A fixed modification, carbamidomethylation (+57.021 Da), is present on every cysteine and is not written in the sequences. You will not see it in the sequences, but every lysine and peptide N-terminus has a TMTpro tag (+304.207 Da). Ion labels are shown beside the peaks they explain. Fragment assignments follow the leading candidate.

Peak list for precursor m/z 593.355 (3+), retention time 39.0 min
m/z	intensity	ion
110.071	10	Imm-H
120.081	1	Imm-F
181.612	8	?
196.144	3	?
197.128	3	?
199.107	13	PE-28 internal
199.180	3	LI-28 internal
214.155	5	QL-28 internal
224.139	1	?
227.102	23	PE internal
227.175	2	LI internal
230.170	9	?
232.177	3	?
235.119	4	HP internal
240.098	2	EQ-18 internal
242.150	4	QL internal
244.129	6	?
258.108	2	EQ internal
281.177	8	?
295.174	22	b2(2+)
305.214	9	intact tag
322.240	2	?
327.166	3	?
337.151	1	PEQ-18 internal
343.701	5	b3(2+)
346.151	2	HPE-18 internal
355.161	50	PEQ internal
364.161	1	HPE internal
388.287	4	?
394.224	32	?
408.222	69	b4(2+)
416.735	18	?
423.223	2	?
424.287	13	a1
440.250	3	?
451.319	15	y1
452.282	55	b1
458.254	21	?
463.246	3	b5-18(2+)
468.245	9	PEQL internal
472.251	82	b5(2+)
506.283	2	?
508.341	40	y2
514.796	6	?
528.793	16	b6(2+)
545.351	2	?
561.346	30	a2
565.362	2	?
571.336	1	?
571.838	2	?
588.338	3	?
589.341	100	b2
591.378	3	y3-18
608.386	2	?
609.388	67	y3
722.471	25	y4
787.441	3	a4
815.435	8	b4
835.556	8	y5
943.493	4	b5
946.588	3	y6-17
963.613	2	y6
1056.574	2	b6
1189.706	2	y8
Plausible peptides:
- FHPEQLITGK 99%
Elemental formula: C70[13C]14H134N16[15N]4O21 | Monoisotopic mass: 1777.0384 Da | Share of listed intensity explained: 83% | Cleavages seen: 9 of 9 | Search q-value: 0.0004 | Specificity: one end was not made by the enzyme | Residues the ladder does not order: none

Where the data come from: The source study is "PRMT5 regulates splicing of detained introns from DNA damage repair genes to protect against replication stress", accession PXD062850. Organism of origin: Homo sapiens. Recorded for this sample: material: Merkel cell carcinoma cells. Digestion was done with trypsin. MS instrument: Orbitrap Eclipse | fragmentation: HCD.